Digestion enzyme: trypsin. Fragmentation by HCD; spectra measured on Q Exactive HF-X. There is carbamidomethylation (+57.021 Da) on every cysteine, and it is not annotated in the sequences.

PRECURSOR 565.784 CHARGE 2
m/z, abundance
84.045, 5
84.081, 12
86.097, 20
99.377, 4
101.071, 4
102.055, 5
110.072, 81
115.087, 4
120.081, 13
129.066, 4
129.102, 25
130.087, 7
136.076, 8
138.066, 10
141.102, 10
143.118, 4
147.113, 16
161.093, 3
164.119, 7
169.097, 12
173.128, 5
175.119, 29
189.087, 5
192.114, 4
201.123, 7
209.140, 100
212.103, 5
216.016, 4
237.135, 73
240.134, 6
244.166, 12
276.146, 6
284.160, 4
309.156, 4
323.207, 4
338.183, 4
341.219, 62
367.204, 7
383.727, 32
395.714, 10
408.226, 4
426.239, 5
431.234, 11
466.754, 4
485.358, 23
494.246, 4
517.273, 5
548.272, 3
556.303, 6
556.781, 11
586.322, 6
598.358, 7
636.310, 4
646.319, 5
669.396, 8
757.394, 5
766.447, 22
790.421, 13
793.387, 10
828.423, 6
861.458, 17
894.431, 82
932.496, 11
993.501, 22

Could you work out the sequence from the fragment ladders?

The uncharged mass of the precursor at m/z 565.784 (2+) is 1129.553 Da.

Take water plus a proton (19.018) as the start and read the y series from the C-terminus:
y1 175.119: +156.101 = R
y ion 517.273: +342.154 = residues left unassigned
y ion 646.319: +129.046 = E
y ion 793.387: +147.068 = F
y ion 894.431: +101.044 = T
y ion 993.501: +99.070 = V
Beyond the last y ion, up to the whole peptide (MH+): 137.06 = H

Take a proton (1.007) as the start and read the b series from the N-terminus:
b2 237.135: +236.128 = a gap that could be H + V
b3 338.183: +101.048 = T

Partial sequence: HVTFE{342.154}R.

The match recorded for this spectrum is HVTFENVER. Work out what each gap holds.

Gap 342.154 -> NVE (342.154)
Peptide mass: 1129.552 Da (calculated).

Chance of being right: 99%
Peak annotations:
mz,ion
84.045,imm E-H2O
102.055,imm E
110.072,imm H
120.081,imm F
173.128,int. VT-CO
175.119,y1
201.123,int. VT
209.140,a2
237.135,b2
338.183,b3
517.273,y4
556.781,parent-H2O(2+)
646.319,y5
793.387,y6
894.431,y7
993.501,y8